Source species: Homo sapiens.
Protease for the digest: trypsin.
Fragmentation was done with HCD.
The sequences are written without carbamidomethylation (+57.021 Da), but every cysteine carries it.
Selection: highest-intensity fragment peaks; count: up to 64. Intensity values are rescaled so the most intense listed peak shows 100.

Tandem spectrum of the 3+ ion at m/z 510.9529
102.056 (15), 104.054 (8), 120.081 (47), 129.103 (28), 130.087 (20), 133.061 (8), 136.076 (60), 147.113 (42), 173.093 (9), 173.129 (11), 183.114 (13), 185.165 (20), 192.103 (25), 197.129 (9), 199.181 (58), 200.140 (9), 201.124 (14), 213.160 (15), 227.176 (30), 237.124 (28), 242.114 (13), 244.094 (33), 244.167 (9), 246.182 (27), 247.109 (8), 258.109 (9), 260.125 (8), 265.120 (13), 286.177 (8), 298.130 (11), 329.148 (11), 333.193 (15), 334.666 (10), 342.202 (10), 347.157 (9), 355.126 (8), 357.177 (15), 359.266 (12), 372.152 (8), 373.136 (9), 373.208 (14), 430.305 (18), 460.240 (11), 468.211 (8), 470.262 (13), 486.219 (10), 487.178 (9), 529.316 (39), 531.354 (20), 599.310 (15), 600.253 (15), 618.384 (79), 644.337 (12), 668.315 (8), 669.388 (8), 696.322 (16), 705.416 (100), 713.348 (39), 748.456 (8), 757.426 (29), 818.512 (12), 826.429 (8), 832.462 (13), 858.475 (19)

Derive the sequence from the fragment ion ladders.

The precursor, m/z 510.9529 with charge state 3+, has neutral mass 1529.837 Da.

For the y series, read from the C-terminus and start from water plus a proton (19.018):
y1 147.113: +128.095 = K
y2 246.182: +99.069 = V
y3 359.266: +113.084 = L/I
y4 430.305: +71.039 = A
y5 531.354: +101.049 = T
y6 618.384: +87.030 = S
y7 705.416: +87.032 = S
From the last y ion to the whole peptide (MH+): 825.43 = an unread stretch

b ions, from the N-terminus, starting at a proton (1.007):
b2 227.176: +226.169 = maybe L/I + L/I
b3 342.202: +115.026 = D
b4 470.262: +128.060 = Q
b5 599.310: +129.048 = E
b6 713.348: +114.038 = N
b7 826.429: +113.081 = L/I

From these steps alone: [226.169 Da]DQENLSSTALVK. Any L could be I.

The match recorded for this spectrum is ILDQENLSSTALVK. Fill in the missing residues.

226.169 Da is IL, whose residues add up to 226.168.
Its calculated mass is 1529.830 Da, and the precursor gives 1529.837.

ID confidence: 99%
Explained peaks:
705.42 → y7
618.38 → y6
199.18 → a2
147.11 → y1
713.35 → b6
244.09 → int DQ
227.18 → b2
129.10 → y1-H2O
246.18 → y2
130.09 → y1-NH3
531.35 → y5
185.17 → int LV-CO
430.31 → y4
696.32 → b6-NH3
357.18 → int LDQ
102.06 → imm(E)
213.16 → int LV
599.31 → b5
373.21 → int STAL
201.12 → int LS
242.11 → int STA-H2O
183.11 → int LS-H2O
470.26 → b4
359.27 → y3
173.13 → int LS-CO
342.20 → b3
486.22 → int LDQE
487.18 → int DQEN
173.09 → int TA
373.14 → int DQE
347.16 → int SSTA
258.11 → int QE
372.15 → int QEN
355.13 → int DQE-H2O
260.13 → int STA
286.18 → int TAL
826.43 → b7